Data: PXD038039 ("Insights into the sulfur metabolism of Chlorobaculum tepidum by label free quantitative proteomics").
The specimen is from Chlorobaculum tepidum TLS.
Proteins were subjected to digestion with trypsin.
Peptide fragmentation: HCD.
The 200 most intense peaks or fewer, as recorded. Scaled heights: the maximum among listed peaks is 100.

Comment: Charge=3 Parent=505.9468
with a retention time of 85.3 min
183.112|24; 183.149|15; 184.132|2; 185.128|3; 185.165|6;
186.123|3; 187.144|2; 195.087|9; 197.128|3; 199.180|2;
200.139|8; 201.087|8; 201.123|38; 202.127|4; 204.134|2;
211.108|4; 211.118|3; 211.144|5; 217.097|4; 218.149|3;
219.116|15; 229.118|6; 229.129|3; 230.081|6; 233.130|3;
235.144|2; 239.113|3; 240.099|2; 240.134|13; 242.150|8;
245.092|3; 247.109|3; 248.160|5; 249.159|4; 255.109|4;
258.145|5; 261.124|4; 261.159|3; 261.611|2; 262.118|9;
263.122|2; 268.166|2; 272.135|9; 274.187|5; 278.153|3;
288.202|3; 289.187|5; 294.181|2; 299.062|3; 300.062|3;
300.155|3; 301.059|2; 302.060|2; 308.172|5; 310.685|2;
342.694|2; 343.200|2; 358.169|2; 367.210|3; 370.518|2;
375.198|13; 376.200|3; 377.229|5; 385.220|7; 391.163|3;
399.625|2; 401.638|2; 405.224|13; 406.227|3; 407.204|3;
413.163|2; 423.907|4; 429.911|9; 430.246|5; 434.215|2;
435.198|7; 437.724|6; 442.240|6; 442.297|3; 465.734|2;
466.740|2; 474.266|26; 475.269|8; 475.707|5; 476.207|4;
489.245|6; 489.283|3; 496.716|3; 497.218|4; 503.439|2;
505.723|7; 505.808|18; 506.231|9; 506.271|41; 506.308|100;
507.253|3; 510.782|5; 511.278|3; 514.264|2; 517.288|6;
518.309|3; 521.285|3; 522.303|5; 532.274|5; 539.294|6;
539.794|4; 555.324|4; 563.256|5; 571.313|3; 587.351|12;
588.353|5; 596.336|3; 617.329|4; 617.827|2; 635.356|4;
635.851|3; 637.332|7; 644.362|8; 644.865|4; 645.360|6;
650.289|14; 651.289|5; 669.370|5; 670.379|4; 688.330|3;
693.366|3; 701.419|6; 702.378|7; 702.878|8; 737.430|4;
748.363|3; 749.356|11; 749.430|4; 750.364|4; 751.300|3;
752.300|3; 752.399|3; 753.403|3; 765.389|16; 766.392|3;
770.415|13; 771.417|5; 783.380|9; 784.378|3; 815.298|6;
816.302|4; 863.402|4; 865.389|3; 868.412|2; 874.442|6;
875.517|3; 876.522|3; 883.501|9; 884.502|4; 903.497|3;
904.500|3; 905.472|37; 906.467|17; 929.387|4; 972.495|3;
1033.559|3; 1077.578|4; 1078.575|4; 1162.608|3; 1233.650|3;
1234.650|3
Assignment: EVPIGHITNGIHTK (confidence 0.99)
Modified residues: none | Theoretical neutral mass: 1514.8205 Da | Matched intensity: 16% | Species: Chlorobaculum tepidum | Precursor neutral mass: 1514.819 Da | Order taken from the database: E1-V2, P3-I4, G10-I11, T13-K14
Fragment annotation:
201.123 → a2
202.127 → a2 isotope
211.108 → b2-H2O
229.118 → b2
248.160 → y2
367.210 → y3-H2O
385.220 → y3
429.911 → y12+++
430.246 → y12+++ isotope
510.782 → y9++
539.294 → y10++
539.794 → y10++ isotope
555.324 → y5
635.356 → y12-H2O++
635.851 → y12-H2O++ isotope
644.362 → y12++
644.865 → y12++ isotope
669.370 → y6
670.379 → y6 isotope
752.399 → y7-H2O
770.415 → y7
771.417 → y7 isotope
883.501 → y8
884.502 → y8 isotope
1077.578 → y10
1078.575 → y10 isotope
Probably mixed in: IGIAEKPYLNEAAK [z=3] - y2 218.149, y3 289.187, y5 532.274, y6 645.360, y8 905.472, y10 1162.608, y11 1233.650